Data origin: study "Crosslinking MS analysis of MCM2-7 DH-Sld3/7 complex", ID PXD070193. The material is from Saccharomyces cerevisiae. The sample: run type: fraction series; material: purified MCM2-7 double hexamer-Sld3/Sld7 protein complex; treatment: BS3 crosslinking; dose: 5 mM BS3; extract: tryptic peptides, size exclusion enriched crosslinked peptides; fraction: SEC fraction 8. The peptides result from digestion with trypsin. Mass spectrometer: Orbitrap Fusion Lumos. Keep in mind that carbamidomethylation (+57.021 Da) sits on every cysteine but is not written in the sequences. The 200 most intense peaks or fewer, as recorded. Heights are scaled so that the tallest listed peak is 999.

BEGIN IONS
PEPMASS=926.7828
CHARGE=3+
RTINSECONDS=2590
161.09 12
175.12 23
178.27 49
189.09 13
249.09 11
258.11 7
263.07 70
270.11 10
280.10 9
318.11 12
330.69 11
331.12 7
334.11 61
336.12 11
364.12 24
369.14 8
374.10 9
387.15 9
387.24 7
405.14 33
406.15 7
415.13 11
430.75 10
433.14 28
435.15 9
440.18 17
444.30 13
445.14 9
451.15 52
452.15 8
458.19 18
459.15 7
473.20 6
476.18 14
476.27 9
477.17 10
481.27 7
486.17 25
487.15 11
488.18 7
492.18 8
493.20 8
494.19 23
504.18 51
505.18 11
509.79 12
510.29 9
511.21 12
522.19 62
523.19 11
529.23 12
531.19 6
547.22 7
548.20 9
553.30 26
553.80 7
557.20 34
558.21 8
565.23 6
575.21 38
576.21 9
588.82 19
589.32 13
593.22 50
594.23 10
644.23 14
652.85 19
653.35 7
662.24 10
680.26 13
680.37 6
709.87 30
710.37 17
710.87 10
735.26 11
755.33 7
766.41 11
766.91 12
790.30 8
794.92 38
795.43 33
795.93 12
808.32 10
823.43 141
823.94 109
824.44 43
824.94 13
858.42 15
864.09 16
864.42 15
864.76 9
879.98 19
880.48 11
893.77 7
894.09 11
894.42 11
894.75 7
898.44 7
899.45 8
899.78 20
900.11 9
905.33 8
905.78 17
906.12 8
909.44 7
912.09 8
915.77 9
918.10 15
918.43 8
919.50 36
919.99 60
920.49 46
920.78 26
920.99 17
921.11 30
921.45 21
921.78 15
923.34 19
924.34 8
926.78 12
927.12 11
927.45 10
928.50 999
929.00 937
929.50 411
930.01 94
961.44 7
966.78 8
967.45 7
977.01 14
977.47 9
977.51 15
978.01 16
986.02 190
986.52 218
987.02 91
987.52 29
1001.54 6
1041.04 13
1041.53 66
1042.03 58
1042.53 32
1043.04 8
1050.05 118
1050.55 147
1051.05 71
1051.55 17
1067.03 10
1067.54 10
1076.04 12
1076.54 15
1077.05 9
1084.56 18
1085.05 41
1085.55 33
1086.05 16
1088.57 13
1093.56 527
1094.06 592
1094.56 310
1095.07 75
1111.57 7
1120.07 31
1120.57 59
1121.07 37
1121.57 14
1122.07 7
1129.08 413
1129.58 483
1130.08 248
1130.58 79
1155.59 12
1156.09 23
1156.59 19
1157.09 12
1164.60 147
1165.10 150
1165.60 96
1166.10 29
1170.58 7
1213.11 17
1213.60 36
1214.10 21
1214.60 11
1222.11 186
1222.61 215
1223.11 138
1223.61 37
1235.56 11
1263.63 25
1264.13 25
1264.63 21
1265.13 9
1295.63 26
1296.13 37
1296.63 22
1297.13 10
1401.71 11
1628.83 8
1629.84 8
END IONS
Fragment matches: y1 at 175.12; y3 at 444.30; y5²⁺ at 330.69; y6²⁺ at 387.24; y7²⁺ at 430.75; y8²⁺ at 481.27; y9²⁺ at 509.79; y10²⁺ at 553.30; y11²⁺ at 588.82; y12²⁺ at 652.85; y13²⁺ at 709.87; y14²⁺ at 766.41; y15²⁺ at 794.92; y16²⁺ at 823.43; y17²⁺ at 879.98; y18²⁺ at 928.50; y19²⁺ at 986.02; y20²⁺ at 1050.05; y21²⁺ at 1093.56; y22²⁺ at 1129.08; y23²⁺ at 1164.60; y24²⁺ at 1222.11; y25²⁺ at 1295.63; y25³⁺ at 864.09; b2 at 189.09; b3 at 336.12; b4 at 451.15; b5 at 522.19; b6 at 593.22; b7 at 680.26; b8 at 808.32; b9 at 923.34; y9-NH3 at 1001.54; y10-NH3 at 1088.57; y13-NH3 at 1401.71; y16-NH3 at 1628.83; y18-H2O²⁺ at 919.50; y18-NH3²⁺ at 919.99; y19-H2O²⁺ at 977.01; y20-H2O²⁺ at 1041.04; y20-NH3²⁺ at 1041.53; y21-H2O²⁺ at 1084.56; y21-NH3²⁺ at 1085.05; y22-H2O²⁺ at 1120.07; y22-NH3²⁺ at 1120.57; y23-H2O²⁺ at 1155.59; y23-NH3²⁺ at 1156.09; y24-H2O²⁺ at 1213.11; y24-NH3²⁺ at 1213.60; y25-CH4SO²⁺ at 1263.63; b3-H2O at 318.11; b4-CH4SO at 387.15; b4-H2O at 433.14; b5-CH4SO at 458.19; b5-H2O at 504.18; b6-CH4SO at 529.23; b6-H2O at 575.21; b7-H2O at 662.24; b8-H2O at 790.30; b9-H2O at 905.33; a2 at 161.09; a5 at 494.19; a6 at 565.23; precursor-H2O³⁺ at 920.78; precursor³⁺ at 926.78; internal TM[+15.9949] at 249.09; internal DAA at 258.11; internal M[+15.9949]D at 263.07; internal SQD at 331.12; internal M[+15.9949]DA at 334.11; internal TM[+15.9949]D at 364.12; internal M[+15.9949]DAA at 405.14; internal TM[+15.9949]DA at 435.15; internal M[+15.9949]DAA+i at 406.15; b4+i at 452.15; b5-H2O+i at 505.18; y9²⁺+i at 510.29; b5+i at 523.19; y10²⁺+i at 553.80; b6-H2O+i at 576.21; y11²⁺+i at 589.32; b6+i at 594.23; y12²⁺+i at 653.35; y13²⁺+i at 710.37; y13²⁺+2i at 710.87; y14²⁺+i at 766.91; y15²⁺+i at 795.43; y15²⁺+2i at 795.93; y16²⁺+i at 823.94; y16²⁺+2i at 824.44; y16²⁺+3i at 824.94; y25³⁺+i at 864.42; y25³⁺+2i at 864.76; y17²⁺+i at 880.48; y18-NH3²⁺+i at 920.49; y18-NH3²⁺+2i at 920.99; precursor-H2O³⁺+i at 921.11; precursor-H2O³⁺+2i at 921.45; precursor-H2O³⁺+3i at 921.78; b9+i at 924.34; precursor³⁺+i at 927.12; precursor³⁺+2i at 927.45; y18²⁺+i at 929.00; y18²⁺+2i at 929.50; y18²⁺+3i at 930.01; y19-H2O²⁺+i at 977.51; y19-H2O²⁺+2i at 978.01; y19²⁺+i at 986.52; y19²⁺+2i at 987.02; y19²⁺+3i at 987.52; y20-NH3²⁺+i at 1042.03; y20-NH3²⁺+2i at 1042.53; y20-NH3²⁺+3i at 1043.04; y20²⁺+i at 1050.55; y20²⁺+2i at 1051.05; y20²⁺+3i at 1051.55; y21-NH3²⁺+i at 1085.55; y21-NH3²⁺+2i at 1086.05; y21²⁺+i at 1094.06; y21²⁺+2i at 1094.56; y21²⁺+3i at 1095.07; y22-NH3²⁺+i at 1121.07; y22-NH3²⁺+2i at 1121.57; y22-NH3²⁺+3i at 1122.07; y22²⁺+i at 1129.58; y22²⁺+2i at 1130.08; y22²⁺+3i at 1130.58; y23-NH3²⁺+i at 1156.59; y23-NH3²⁺+2i at 1157.09; y23²⁺+i at 1165.10; y23²⁺+2i at 1165.60; y23²⁺+3i at 1166.10; y24-NH3²⁺+i at 1214.10; y24-NH3²⁺+2i at 1214.60; y24²⁺+i at 1222.61; y24²⁺+2i at 1223.11; y24²⁺+3i at 1223.61; y25-CH4SO²⁺+i at 1264.13; y25-CH4SO²⁺+2i at 1264.63; y25-CH4SO²⁺+3i at 1265.13; y25²⁺+i at 1296.13; y25²⁺+2i at 1296.63; y25²⁺+3i at 1297.13; y16-NH3+i at 1629.84
Leading candidate: STM[+15.9949]DAASQDPIGGLNQASGTSLSEIRR
Confidence: 0.99
Next best: none
Molecular formula: C111H188N36O45S | Calculated monoisotopic mass: 2777.3250 Da | Mass error: +0.6 ppm | Cleavages seen: 23 of 26 | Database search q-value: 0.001 | From protein: Minichromosome maintenance protein 5 (MCM5, P29496) | Protein's organism: Saccharomyces cerevisiae | Neutral mass: 2777.327 Da | Peptide ends: one end was not made by the enzyme | Stretches of unproven order: S1-T2, S23-E24, I25-R26